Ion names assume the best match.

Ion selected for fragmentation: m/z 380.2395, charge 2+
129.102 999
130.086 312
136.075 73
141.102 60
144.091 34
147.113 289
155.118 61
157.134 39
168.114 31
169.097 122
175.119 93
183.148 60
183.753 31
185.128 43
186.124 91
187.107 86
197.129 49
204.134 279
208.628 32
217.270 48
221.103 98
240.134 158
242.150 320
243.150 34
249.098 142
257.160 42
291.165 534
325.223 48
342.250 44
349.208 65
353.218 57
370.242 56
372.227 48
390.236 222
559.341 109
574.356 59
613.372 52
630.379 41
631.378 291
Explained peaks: y1-H2O 129.10, y3 291.17, GAI internal 242.15, y1-NH3 130.09, y7 631.38, y1 147.11, y2 204.13, y4 390.24, b3-NH3 240.13, b2-NH3 169.10, b2 186.12, y2-NH3 187.11, y6 574.36, b4-NH3 353.22, b4 370.24, b7 613.37, y4-H2O 372.23, a4 342.25, AI internal 185.13, b3 257.16, AI-CO internal 157.13, b2-H2O 168.11
Candidates:
1) KGAIVSGK (confidence 99%)
Calculated monoisotopic mass: 758.4650 Da
Bond coverage: 7 of 7
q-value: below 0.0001
Species: Proteus mirabilis
Observed mass: 758.464 Da
Residues the ladder does not order: none

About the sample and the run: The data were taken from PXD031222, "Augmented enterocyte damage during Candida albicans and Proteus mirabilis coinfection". Species listed for the study: Candida albicans and Proteus mirabilis HI4320. Conditions of this sample: strain: HI4320; medium: KBM cell culture medium; treatment: none (unconditioned medium); time: 5 h. The protease here was trypsin. The measurements were made on Q Exactive HF.